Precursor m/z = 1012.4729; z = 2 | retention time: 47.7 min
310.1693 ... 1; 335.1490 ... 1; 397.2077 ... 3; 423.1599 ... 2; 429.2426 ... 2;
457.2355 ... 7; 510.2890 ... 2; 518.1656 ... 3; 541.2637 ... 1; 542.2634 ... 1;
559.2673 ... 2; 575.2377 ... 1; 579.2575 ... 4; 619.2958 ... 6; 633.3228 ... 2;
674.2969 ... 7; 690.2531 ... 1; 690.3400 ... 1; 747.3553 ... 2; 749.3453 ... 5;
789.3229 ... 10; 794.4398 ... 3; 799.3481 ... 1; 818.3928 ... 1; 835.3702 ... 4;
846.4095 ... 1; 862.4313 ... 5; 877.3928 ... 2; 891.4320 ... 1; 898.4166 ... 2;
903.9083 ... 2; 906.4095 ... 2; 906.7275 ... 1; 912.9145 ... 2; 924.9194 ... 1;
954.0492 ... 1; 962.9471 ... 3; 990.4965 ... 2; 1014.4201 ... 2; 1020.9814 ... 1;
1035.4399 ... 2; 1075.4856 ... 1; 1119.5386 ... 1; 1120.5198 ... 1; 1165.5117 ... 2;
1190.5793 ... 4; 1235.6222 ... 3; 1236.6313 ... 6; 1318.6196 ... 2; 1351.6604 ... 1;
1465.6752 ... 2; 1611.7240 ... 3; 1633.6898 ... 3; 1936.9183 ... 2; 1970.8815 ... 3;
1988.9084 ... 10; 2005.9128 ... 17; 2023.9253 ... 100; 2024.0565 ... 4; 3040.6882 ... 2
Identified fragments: 397.2077 is y3, 510.2890 is y4, 794.4398 is y7, 1235.6222 is y11, 1465.6752 is y13, 962.9471 is y18++, 559.2673 is b6, 674.2969 is b7, 789.3229 is b8, 903.9083 is y17-NH3++, 541.2637 is b6-H2O, 2023.9253 is precursor
Peptide: VTATDADDPETNNGIISYK (high)
Modifications: none; Formula: C85H134N22O35; Calculated mass: 2022.9382 Da; Precursor mass error: -3.4 ppm; Share of listed intensity explained: 51%; Bonds covered: 7 of 18; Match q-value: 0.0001; Residues whose order the peaks leave open: T2-A6, P9-N12, N13-I15, S17-K19

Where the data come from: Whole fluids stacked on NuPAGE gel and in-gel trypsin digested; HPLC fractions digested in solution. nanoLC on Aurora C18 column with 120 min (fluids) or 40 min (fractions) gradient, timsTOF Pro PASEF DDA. Enzymatic digestion was performed using trypsin. The spectra were recorded on timsTOF Pro.